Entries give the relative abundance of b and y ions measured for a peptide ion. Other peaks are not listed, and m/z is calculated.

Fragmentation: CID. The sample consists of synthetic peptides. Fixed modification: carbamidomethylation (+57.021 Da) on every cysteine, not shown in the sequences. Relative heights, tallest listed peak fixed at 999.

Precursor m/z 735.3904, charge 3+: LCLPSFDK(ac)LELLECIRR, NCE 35
1. 274.122	70 = b2
2. 387.206	50 = b3
3. 860.956	20 = y13++
4. 909.483	999 = y14++
5. 966.025	509 = y15++
6. 1046.040	20 = y16++

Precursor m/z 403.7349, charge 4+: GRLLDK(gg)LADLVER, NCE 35
1. 175.119	470 = y1
2. 202.119	130 = y3++
3. 214.130	10 = b2
4. 220.653	10 = b4++
5. 258.661	90 = y4++
6. 278.166	20 = b5++
7. 304.162	999 = y2
8. 316.174	50 = y5++
9. 327.214	20 = b3
10. 327.866	90 = b8+++
11. 351.693	60 = y6++
12. 353.205	30 = y8+++
13. 366.208	110 = b9+++
14. 391.547	20 = y9+++
15. 436.926	360 = b11+++
16. 440.298	40 = b4
17. 455.777	150 = b7++
18. 479.940	10 = b12+++
19. 491.296	120 = b8++
20. 516.314	40 = y4
21. 529.304	40 = y8++
22. 548.809	559 = b9++
23. 555.325	40 = b5
24. 586.817	80 = y9++
25. 605.351	869 = b10++
26. 631.341	40 = y5
27. 654.885	10 = b11++

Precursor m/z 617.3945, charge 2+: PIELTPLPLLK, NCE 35
1. 211.144	160 = b2
2. 260.197	20 = y2
3. 340.187	310 = b3
4. 340.739	40 = y6++
5. 373.281	10 = y3
6. 453.271	280 = b4
7. 470.334	170 = y4
8. 554.318	420 = b5
9. 568.868	20 = y10++
10. 583.418	20 = y5
11. 651.371	20 = b6
12. 680.471	999 = y6
13. 764.455	70 = b7
14. 781.518	589 = y7
15. 861.508	20 = b8
16. 894.602	350 = y8
17. 974.592	30 = b9
18. 1023.645	729 = y9
19. 1087.676	50 = b10
20. 1136.729	40 = y10

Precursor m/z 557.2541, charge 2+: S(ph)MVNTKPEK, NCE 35
1. 251.155	10 = y4++
2. 276.155	60 = y2
3. 299.046	100 = b2
4. 301.679	60 = y5++
5. 358.701	60 = y6++
6. 371.154	80 = b6++
7. 373.208	659 = y3
8. 398.115	430 = b3
9. 408.235	609 = y7++
10. 419.680	20 = b7++
11. 473.755	999 = y8++
12. 484.201	180 = b8++
13. 501.303	260 = y4
14. 512.157	220 = b4
15. 602.351	290 = y5
16. 613.205	180 = b5
17. 716.394	939 = y6
18. 741.300	50 = b6
19. 815.462	200 = y7
20. 838.353	40 = b7
21. 967.395	200 = b8

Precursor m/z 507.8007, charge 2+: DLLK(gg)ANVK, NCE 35
1. 147.113	10 = y1
2. 229.118	310 = b2
3. 246.181	30 = y2
4. 337.203	30 = y5++
5. 342.202	130 = b3
6. 360.224	110 = y3
7. 385.214	20 = b6++
8. 393.745	999 = y6++
9. 431.261	500 = y4
10. 450.287	140 = y7++
11. 584.340	160 = b4
12. 655.377	60 = b5
13. 673.399	659 = y5
14. 769.420	50 = b6
15. 786.483	340 = y6
16. 868.489	120 = b7

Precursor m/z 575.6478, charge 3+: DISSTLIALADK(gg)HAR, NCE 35
1. 229.118	50 = b2
2. 554.815	30 = y9++
3. 611.357	20 = y10++
4. 661.881	20 = y11++
5. 705.397	60 = y12++
6. 740.380	20 = y5
7. 748.913	999 = y13++

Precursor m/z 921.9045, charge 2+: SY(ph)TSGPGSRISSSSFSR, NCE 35
1. 262.151	30 = y2
2. 331.069	80 = b2
3. 409.219	120 = y3
4. 432.117	30 = b3
5. 487.192	20 = b9++
6. 496.251	180 = y4
7. 513.770	60 = y9++
8. 519.149	30 = b4
9. 543.734	20 = b10++
10. 557.286	60 = y10++
11. 576.170	20 = b5
12. 583.283	210 = y5
13. 585.797	60 = y11++
14. 587.250	30 = b11++
15. 630.766	20 = b12++
16. 634.323	629 = y12++
17. 662.834	559 = y13++
18. 670.315	380 = y6
19. 673.223	30 = b6
20. 674.282	50 = b13++
21. 706.350	500 = y14++
22. 717.798	50 = b14++
23. 730.244	90 = b7
24. 756.874	509 = y15++
25. 757.348	999 = y7
26. 791.333	20 = b15++
27. 817.276	40 = b8
28. 834.849	90 = b16++
29. 870.432	579 = y8
30. 878.389	60 = y16++
31. 973.378	310 = b9
32. 1026.533	90 = y9
33. 1086.462	460 = b10
34. 1113.565	180 = y10
35. 1170.586	40 = y11
36. 1173.494	110 = b11
37. 1260.526	60 = b12
38. 1267.639	50 = y12
39. 1324.660	40 = y13
40. 1347.558	40 = b13
41. 1434.590	20 = b14
42. 1581.658	50 = b15
43. 1668.690	50 = b16

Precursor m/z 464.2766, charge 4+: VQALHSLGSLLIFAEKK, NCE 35
1. 228.134	100 = b2
2. 275.208	70 = y2
3. 299.171	20 = b3
4. 311.682	60 = y5++
5. 318.677	10 = b6++
6. 368.224	40 = y6++
7. 404.250	10 = y3
8. 406.920	10 = y11+++
9. 424.766	20 = y7++
10. 435.931	80 = y12+++
11. 447.246	40 = b9++
12. 475.287	60 = y4
13. 481.308	100 = y8++
14. 503.788	50 = b10++
15. 519.312	60 = y14+++
16. 524.824	10 = y9++
17. 542.991	999 = y15+++
18. 553.334	70 = y10++
19. 560.330	50 = b11++
20. 585.677	220 = y16+++
21. 609.876	30 = y11++
22. 616.872	40 = b12++
23. 622.356	130 = y5
24. 653.392	80 = y12++
25. 690.406	10 = b13++
26. 721.922	10 = y13++
27. 735.440	30 = y6

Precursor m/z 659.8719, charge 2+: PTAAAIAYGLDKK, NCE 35
1. 199.108	40 = b2
2. 270.145	110 = b3
3. 275.208	270 = y2
4. 341.182	170 = b4
5. 390.235	70 = y3
6. 397.724	20 = y7++
7. 412.219	290 = b5
8. 454.266	30 = y8++
9. 489.785	50 = y9++
10. 503.319	50 = y4
11. 525.303	310 = b6
12. 560.340	529 = y5
13. 586.819	90 = b12++
14. 596.340	380 = b7
15. 611.346	420 = y12++
16. 723.404	609 = y6
17. 759.404	170 = b8
18. 794.441	999 = y7
19. 816.425	90 = b9
20. 907.525	769 = y8
21. 929.509	100 = b10
22. 978.562	519 = y9
23. 1044.536	470 = b11
24. 1049.599	290 = y10
25. 1120.636	330 = y11
26. 1172.631	140 = b12
27. 1221.684	90 = y12